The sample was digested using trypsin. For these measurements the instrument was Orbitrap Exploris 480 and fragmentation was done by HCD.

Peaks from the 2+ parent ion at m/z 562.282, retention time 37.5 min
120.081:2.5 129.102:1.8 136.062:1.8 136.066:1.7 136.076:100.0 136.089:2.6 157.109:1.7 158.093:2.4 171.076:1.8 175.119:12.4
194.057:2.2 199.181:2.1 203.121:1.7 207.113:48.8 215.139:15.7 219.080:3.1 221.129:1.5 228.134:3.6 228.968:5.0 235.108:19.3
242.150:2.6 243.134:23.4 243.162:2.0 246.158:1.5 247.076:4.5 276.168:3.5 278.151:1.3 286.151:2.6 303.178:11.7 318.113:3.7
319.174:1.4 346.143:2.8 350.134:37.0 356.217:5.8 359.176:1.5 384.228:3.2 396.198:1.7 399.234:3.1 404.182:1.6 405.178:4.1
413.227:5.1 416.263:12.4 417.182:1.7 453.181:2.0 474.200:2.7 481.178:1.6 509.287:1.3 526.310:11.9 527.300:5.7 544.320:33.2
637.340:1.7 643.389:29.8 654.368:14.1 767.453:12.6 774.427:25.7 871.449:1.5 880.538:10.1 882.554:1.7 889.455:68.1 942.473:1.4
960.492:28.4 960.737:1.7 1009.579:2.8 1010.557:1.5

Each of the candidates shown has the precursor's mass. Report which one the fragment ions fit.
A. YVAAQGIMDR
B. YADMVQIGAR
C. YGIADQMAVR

Choose B, YADMVQIGAR.

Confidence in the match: 99%
Peak identities:
- immonium Y, 136.076
- y8, 889.455
- a2, 207.113
- b3, 350.134
- y5, 544.320
- y6, 643.389
- y9, 960.492
- y7, 774.427
- b2, 235.108
- y4, 416.263
- y1, 175.119
- y3, 303.178
- int(DM), 247.076
- int(ADM), 318.113
- int(VQ), 228.134
- y4-NH3, 399.234
- int(DM-CO), 219.080
- int(DMV), 346.143
- int(DMVQ), 474.200
- int(QI), 242.150
- y3-NH3, 286.151
- y1-NH3, 158.093
- a4, 453.181
- y1-H2O, 157.109
- int(ADMV), 417.182
- b4, 481.178
- y8-H2O, 871.449
- y2, 246.158
- int(MVQ), 359.176
Probably co-isolated: LEILQIHTR/2 at m/z 561.83, with b2 243.134, y2 276.168, b3 356.217, y3 413.227, y4 526.310, y5 654.368, y6 767.453, y7 880.538, y8 1009.579